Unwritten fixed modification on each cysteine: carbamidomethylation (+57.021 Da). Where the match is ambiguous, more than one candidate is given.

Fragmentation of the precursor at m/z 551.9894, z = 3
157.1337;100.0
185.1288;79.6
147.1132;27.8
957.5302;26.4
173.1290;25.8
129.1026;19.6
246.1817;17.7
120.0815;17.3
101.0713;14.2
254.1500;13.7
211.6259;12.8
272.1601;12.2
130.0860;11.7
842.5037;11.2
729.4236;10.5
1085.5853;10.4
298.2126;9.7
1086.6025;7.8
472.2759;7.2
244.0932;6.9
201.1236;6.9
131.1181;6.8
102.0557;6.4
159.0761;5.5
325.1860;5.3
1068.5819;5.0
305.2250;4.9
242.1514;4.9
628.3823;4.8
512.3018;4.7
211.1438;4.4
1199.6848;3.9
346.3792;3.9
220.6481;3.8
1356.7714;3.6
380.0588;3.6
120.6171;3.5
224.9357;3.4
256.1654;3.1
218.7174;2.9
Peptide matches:
#1 LAIASLQDLTRPEVK (99%)
PTMs: none; Molecular formula: C73H128N20O23; Precursor mass error: +0.2 ppm; Share of listed intensity explained: 83%; Cleavages seen: 10 of 14; Organism: Cupriavidus necator; Order taken from the database: L1-A2, A4-L6, P12-E13
Peak labels:
157.1337;100.0 [a2]
185.1288;79.6 [b2]
147.1132;27.8 [y1]
957.5302;26.4 [y8]
173.1290;25.8 [internal SL-CO]
129.1026;19.6 [y1-H2O]
246.1817;17.7 [y2]
120.0815;17.3 [n/a]
101.0713;14.2 [immonium Q]
254.1500;13.7 [internal IAS-H2O]
211.6259;12.8 [n/a]
272.1601;12.2 [internal IAS]
130.0860;11.7 [y1-NH3]
842.5037;11.2 [y7]
729.4236;10.5 [y6]
1085.5853;10.4 [y9]
298.2126;9.7 [b3]
1086.6025;7.8 [n/a]
472.2759;7.2 [y4]
244.0932;6.9 [internal QD]
201.1236;6.9 [internal SL]
131.1181;6.8 [n/a]
102.0557;6.4 [immonium E]
159.0761;5.5 [internal AS]
325.1860;5.3 [n/a]
1068.5819;5.0 [y9-NH3]
305.2250;4.9 [n/a]
242.1514;4.9 [internal LQ]
628.3823;4.8 [y5]
512.3018;4.7 [n/a]
211.1438;4.4 [n/a]
1199.6848;3.9 [n/a]
346.3792;3.9 [n/a]
220.6481;3.8 [n/a]
1356.7714;3.6 [y12]
380.0588;3.6 [n/a]
120.6171;3.5 [n/a]
224.9357;3.4 [n/a]
256.1654;3.1 [internal AIA]
218.7174;2.9 [n/a]

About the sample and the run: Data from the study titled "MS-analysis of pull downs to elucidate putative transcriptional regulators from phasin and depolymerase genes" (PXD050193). The sample analysed here came from Cupriavidus necator H16. Sample details: strain: Re2058/pCB113 (derived from H16); material: promoter pull-down eluate from crude protein extract; medium: mineral salts medium with canola oil and urea; treatment: promoter DNA pull-down. Protease used: trypsin. Data were collected on Q Exactive HF. The peak lists were processed by MaxQuant, which moves fragments of known charge to their 1+ m/z.